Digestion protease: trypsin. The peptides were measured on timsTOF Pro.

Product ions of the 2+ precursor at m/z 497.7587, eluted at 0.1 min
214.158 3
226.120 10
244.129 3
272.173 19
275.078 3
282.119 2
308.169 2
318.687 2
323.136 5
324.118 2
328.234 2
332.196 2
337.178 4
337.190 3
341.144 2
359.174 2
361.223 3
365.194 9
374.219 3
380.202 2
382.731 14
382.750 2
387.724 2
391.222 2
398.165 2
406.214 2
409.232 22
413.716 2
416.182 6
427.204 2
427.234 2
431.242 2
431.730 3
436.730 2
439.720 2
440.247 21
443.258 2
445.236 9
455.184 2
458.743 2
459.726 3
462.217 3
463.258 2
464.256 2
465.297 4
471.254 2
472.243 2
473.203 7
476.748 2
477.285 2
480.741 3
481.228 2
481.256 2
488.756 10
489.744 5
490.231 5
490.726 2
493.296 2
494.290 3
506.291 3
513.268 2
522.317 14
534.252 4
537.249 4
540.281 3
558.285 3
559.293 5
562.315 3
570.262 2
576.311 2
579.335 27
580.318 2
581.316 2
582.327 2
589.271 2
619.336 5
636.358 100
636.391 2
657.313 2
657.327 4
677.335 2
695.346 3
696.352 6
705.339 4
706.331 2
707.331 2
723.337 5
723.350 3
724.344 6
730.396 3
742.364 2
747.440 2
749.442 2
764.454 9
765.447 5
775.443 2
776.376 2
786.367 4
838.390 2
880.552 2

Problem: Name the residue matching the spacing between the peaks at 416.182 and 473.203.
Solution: The gap amounts to 57.021; the matching residue is glycine (G) at residue mass 57.021.

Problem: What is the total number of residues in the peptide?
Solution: 9 residues in total.

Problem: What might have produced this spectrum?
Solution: DDKGGIHPR
Match confidence: near certain

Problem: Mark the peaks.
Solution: y6 at 636.358 | y5 at 579.335 | y3 at 409.232 | y8++ at 440.247 | y2 at 272.173 | y4 at 522.317 | y7++ at 382.731 | p-H2O++ at 488.756 | y7 at 764.454 | internal GGIH at 365.194 | b5 at 473.203 | b4 at 416.182 | y6-NH3 at 619.336 | b7 at 723.337 | b7-H2O at 705.339 | y5-NH3 at 562.315 | internal DK at 244.129 | a7 at 695.346 | y7-NH3++ at 374.219 | y8-NH3++ at 431.730 | y7-NH3 at 747.440 | y3-H2O at 391.222 | y6++ at 318.687 | b4-H2O at 398.165 | b3-H2O at 341.144 | y8-H2O++ at 431.242 | b5-H2O at 455.184